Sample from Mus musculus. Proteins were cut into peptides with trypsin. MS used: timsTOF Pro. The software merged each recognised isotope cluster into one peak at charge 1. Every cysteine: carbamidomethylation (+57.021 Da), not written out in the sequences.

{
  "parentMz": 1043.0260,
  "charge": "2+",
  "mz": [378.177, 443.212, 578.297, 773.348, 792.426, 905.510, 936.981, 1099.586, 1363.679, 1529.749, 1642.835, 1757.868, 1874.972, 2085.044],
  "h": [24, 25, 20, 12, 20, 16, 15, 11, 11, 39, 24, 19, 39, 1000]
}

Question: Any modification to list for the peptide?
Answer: Modifications to report: none.

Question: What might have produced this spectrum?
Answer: DVLDLGCNVGHLTLSIACK
ID confidence: 99%
Lower-ranked matches: nothing close

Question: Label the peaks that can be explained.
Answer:
378.177 → y3
443.212 → b4
578.297 → y5
773.348 → b7
792.426 → y7
905.510 → y8
1099.586 → y10
1529.749 → y14
1642.835 → y15
1757.868 → y16
2085.044 → precursor

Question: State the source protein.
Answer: 7SK snRNA methylphosphate capping enzyme (Mepce, Q8K3A9), residues 423 to 441.

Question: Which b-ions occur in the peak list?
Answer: b4 and b7.

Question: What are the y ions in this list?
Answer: y3, y5, y7, y8, y10, y14, y15 and y16.

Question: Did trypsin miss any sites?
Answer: None present.